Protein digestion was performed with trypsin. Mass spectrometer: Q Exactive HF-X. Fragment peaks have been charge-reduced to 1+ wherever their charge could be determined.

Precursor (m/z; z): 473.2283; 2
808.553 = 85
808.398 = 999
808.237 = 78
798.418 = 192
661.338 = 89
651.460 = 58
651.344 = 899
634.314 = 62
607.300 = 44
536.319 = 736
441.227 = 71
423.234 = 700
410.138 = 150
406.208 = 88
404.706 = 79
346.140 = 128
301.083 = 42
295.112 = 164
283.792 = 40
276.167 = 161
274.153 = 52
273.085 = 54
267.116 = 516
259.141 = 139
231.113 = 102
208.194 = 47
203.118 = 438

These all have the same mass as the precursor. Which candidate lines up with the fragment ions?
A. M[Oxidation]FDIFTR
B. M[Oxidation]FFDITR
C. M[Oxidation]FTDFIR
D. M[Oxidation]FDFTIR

Answer: A
For the b and y ions, the match counts are 7 for A, 4 for B, 3 for C and 5 for D.

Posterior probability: 99%
Marked peaks: 231.113: b2-CH4SO; 259.141: y2-NH3; 267.116: a2; 276.167: y2; 295.112: b2; 346.140: b3-CH4SO; 406.208: y3-NH3; 410.138: b3; 423.234: y3; 441.227: precursor-CH4SO++; 536.319: y4; 634.314: y5-NH3; 651.344: y5; 798.418: y6